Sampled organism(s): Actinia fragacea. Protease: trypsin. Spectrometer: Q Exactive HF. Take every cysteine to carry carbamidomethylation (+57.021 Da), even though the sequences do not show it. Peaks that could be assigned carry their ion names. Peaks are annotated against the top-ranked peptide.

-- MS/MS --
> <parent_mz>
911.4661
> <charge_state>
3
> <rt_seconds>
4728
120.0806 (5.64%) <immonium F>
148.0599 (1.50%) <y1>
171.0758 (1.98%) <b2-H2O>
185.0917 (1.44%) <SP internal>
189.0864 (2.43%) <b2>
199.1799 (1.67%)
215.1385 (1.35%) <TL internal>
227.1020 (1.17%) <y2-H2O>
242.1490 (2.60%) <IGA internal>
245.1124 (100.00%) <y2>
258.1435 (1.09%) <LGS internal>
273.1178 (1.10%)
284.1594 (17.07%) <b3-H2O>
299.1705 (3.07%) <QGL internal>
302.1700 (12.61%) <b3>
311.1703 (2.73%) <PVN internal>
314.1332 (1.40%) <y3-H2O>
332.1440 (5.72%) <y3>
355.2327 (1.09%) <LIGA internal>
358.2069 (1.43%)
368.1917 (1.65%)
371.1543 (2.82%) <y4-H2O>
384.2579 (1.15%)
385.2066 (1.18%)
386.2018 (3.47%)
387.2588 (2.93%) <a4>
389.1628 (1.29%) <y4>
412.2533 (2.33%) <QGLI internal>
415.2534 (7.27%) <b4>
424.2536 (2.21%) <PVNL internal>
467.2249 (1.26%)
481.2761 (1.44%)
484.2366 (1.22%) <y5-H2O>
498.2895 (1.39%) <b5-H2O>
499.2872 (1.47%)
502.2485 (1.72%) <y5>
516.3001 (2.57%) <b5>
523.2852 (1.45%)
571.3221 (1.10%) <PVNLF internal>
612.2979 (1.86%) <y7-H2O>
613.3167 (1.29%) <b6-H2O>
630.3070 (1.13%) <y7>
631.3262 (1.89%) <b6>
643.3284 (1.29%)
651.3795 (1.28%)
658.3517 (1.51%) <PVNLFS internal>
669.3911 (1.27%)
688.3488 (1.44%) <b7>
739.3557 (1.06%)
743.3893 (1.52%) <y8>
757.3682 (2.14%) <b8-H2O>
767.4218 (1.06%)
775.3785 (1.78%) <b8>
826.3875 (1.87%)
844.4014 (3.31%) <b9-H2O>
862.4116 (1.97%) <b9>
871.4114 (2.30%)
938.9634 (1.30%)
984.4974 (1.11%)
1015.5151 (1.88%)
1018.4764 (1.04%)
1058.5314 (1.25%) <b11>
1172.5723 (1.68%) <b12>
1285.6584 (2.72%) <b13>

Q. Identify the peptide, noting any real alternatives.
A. STLITDGSSPVNLFSTAQGLIGALGSPE
How sure: 90%

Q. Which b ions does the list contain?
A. b2, b3, b4, b5, b6, b7, b8, b9, b11, b12 and b13.

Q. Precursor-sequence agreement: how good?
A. Taking 911.4711 as the calculated m/z, the error equals -5.5 ppm.

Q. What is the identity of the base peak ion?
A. m/z 245.1124, ion y2, the last 2 residues (PE), charge 1+.

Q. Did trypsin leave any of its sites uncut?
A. No site was missed.